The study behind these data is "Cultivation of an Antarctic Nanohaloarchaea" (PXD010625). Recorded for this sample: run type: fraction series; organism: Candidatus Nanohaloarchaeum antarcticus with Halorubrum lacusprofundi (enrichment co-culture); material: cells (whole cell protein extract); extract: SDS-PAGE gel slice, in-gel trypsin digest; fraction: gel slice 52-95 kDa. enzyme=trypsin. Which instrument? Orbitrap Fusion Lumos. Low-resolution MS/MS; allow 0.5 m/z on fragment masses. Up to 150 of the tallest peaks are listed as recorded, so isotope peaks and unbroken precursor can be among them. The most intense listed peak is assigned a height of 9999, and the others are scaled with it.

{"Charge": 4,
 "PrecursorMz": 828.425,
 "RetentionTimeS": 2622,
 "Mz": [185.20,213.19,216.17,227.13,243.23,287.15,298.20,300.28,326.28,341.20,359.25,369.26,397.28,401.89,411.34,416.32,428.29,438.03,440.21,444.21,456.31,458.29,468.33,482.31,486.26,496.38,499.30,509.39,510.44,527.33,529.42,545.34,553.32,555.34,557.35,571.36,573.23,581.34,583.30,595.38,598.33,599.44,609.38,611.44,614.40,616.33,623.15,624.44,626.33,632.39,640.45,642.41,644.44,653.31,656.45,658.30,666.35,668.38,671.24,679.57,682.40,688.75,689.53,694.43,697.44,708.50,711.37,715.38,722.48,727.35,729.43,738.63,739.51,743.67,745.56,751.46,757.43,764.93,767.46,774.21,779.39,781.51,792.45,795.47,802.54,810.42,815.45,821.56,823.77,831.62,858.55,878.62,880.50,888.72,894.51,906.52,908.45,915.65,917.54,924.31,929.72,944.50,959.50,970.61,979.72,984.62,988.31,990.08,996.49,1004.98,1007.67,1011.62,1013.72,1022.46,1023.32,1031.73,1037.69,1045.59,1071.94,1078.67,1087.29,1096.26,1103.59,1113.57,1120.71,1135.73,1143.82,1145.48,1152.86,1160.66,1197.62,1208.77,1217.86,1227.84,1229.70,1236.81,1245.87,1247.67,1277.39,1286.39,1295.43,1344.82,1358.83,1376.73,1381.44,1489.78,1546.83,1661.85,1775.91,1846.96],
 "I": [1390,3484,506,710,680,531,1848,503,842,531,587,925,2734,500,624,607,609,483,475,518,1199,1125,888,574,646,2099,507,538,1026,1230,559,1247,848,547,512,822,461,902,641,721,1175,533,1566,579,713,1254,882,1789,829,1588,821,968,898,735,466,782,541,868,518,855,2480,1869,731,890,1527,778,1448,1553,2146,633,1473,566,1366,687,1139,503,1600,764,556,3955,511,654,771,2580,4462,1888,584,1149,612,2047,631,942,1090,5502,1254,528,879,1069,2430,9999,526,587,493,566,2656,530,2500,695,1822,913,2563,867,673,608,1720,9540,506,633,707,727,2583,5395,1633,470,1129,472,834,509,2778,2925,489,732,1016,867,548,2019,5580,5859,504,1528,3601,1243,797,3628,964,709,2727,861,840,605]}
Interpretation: VLIPEAVVGELESQANDGLESGWDGLSELKR, probability 99%
Modifications: none
Theoretical neutral mass: 3309.6729 Da
Share of listed intensity explained: 52%
Bonds covered: 24 of 30
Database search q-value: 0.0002
Measured neutral mass: 3309.671 Da
Annotation: 185.20 a(2); 213.19 b(2); 298.20 a(3); 326.28 b(3); 401.89 y(7)²⁺; 416.32 y(3); 527.33 y(4)-H2O; 545.34 y(4); 595.38 a(6); 614.40 y(5)-H2O; 624.44 y(11)²⁺; 632.39 y(5); 722.48 b(7); 745.56 y(6) or y(13)²⁺; 774.21 y(14)²⁺; 802.54 y(7); 821.56 b(8); 831.62 y(15)²⁺; 878.62 b(9); 888.72 y(16)²⁺; 917.54 y(8); 924.31 y(17)²⁺; 988.31 y(18)²⁺; 1007.67 b(10); 1031.73 y(19)²⁺; 1096.26 y(20)²⁺; 1103.59 y(9); 1120.71 b(11); 1152.86 y(21)²⁺; 1160.66 y(10); 1197.62 b(23)²⁺; 1229.70 y(11)-H2O; 1236.81 y(23)-H2O²⁺; 1245.87 y(23)²⁺; 1247.67 y(11); 1295.43 y(24)²⁺; 1344.82 y(25)²⁺; 1376.73 y(12); 1489.78 y(13); 1546.83 y(14); 1661.85 y(15); 1775.91 y(16); 1846.96 y(17)